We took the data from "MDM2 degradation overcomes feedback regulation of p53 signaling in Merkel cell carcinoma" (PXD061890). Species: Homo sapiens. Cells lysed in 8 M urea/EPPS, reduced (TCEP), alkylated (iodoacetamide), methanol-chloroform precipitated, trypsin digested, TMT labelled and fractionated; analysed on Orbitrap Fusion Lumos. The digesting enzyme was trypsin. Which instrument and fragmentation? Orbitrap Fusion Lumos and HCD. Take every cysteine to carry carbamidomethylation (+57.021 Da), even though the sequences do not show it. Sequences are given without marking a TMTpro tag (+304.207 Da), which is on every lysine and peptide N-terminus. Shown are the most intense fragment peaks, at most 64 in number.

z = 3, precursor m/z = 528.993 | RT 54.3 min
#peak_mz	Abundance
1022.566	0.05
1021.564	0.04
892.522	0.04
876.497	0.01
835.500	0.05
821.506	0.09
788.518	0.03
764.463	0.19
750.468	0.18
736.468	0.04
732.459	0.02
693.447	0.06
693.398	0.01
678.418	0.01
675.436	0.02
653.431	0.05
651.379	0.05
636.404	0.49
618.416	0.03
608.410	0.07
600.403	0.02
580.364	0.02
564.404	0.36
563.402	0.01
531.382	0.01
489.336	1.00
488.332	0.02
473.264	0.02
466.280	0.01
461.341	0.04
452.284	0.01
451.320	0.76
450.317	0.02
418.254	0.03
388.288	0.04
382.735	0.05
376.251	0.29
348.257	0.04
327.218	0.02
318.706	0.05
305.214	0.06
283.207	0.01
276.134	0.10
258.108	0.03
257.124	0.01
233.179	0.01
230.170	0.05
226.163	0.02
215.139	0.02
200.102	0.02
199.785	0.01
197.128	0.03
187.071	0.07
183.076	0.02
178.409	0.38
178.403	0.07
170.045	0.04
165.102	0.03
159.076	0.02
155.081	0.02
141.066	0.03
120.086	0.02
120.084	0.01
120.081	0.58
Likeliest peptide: FAQIQIEK - toss-up or FAQIIQEK - long shot
The order of two neighbouring residues is in doubt.
Precursor neutral mass: 1583.957 Da
Fragment assignments (best match):
451.320 → y1
226.163 → y1^2
580.364 → y2
693.447 → y3
821.506 → y4
452.284 → b1
651.379 → b3
764.463 → b4
892.522 → b5
675.436 → y3-H2O
736.468 → a4
120.081 → F immonium
305.214 → tag ion